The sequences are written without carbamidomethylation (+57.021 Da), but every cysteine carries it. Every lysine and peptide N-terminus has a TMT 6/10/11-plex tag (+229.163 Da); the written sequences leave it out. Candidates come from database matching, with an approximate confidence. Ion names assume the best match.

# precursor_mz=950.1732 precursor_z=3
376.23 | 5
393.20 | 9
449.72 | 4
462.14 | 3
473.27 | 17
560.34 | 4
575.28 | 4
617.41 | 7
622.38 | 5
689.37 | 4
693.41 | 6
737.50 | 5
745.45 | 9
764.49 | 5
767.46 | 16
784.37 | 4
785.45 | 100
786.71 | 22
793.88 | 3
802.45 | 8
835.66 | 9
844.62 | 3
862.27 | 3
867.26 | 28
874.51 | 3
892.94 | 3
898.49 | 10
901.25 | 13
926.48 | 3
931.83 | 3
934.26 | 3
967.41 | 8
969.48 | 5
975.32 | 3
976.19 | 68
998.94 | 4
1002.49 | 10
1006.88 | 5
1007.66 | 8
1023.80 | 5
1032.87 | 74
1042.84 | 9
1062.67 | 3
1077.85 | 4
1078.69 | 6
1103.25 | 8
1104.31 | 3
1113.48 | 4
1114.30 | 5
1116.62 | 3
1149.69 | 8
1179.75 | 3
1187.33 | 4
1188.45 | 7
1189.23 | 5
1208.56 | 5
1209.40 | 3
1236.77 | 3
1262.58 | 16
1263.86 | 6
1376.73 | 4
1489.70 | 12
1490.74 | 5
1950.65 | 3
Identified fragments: 376.23 y1 +K, 473.27 y2 +P, 560.34 y3 +S, 617.41 y4 +G, 785.45 y6 +PA, 393.20 y6^2, 898.49 y7 +L, 449.72 y7^2, 969.48 y8 +A, 1116.62 y9 +F, 1103.25 y19^2, 874.51 b6, 1002.49 b8 +GA, 1262.58 b10 +FI, 1376.73 b11 +N, 1489.70 b12 +I, 745.45 b12^2, 802.45 b13^2 +N, 867.26 b14^2 +E, 976.19 b16^2 +FA, 1032.87 b17^2 +L, 767.46 y6-18, 1179.75 b21-18^2, 967.41 b16-18^2 or b16-17^2, 1490.74 b12+i
Rank 1: ALDNACGAFININEFALPAGSPK, near certain, 99%
Formula: C122[13C]8H204N30[15N]2O37S
Matched intensity: 68%
Backbone bonds with an ion: 15 of 22
Order not fixed by the main ion series: A1-N4, A5-C6, G7-A8, F9-I10, P18-A19

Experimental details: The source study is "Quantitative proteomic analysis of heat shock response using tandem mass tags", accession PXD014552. The sample derives from Saccharomyces cerevisiae. Sample details: run type: fraction series; method: TMT 2-plex, multinotch SPS-MS3, Orbitrap Fusion; fraction: super-fraction 11. Fragment masses are of low resolution, good to about 0.5 m/z.